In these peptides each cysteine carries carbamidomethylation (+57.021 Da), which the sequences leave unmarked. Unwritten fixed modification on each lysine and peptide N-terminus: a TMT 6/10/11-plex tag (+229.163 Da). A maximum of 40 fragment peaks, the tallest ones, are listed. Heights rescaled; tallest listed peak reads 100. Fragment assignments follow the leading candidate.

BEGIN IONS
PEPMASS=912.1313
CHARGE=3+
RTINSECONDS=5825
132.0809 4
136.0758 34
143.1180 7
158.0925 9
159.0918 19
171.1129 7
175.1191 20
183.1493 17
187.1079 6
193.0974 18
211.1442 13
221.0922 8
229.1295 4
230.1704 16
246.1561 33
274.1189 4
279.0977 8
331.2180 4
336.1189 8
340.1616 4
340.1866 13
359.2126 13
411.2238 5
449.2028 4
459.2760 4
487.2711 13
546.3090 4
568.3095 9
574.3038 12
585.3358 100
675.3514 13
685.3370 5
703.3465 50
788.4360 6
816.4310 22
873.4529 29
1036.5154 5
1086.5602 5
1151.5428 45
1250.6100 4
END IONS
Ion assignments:
* 175.1191 = y1+
* 246.1561 = y2+
* 585.3358 = y5+
* 1086.5602 = y9+
* 359.2126 = b1+
* 487.2711 = b2+
* 574.3038 = b3+
* 703.3465 = b4+
* 816.4310 = b5+
* 873.4529 = b6+
* 1036.5154 = b7+
* 1151.5428 = b8+
* 1250.6100 = b9+
* 158.0925 = y1-NH3+
* 229.1295 = y2-NH3+
* 568.3095 = y5-NH3+
* 685.3370 = b4-H2O+
* 331.2180 = a1+
* 459.2760 = a2+
* 546.3090 = a3+
* 675.3514 = a4+
* 788.4360 = a5+
* 143.1180 = internal-LG-CO
* 171.1129 = internal-LG
* 183.1493 = internal-PL-CO
* 193.0974 = internal-GY-CO
* 211.1442 = internal-PL
* 221.0922 = internal-GY
* 279.0977 = internal-YD
* 336.1189 = internal-GYD
* 340.1866 = internal-PLE
* 411.2238 = internal-PLEA
* 449.2028 = internal-LGYD
* 136.0758 = immonium Y
* 159.0918 = immonium W
* 230.1704 = cleaved tag
Top candidate: EQSELGYDVIGLDWTVDPLEAR
ID confidence: 99%
PTMs: only the fixed ones | Calculated mass: 2733.3700 Da | Precursor mass error: +0.7 ppm | Share of listed intensity explained: 97% | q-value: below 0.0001 | Neutral mass: 2733.372 Da | Order not shown by the fragments: I10-D13, W14-D17, P18-E20

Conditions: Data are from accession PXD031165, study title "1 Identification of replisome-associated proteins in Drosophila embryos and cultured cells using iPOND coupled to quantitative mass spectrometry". The specimen is from Drosophila melanogaster. Proteolysis was carried out with trypsin. Fragmentation: HCD.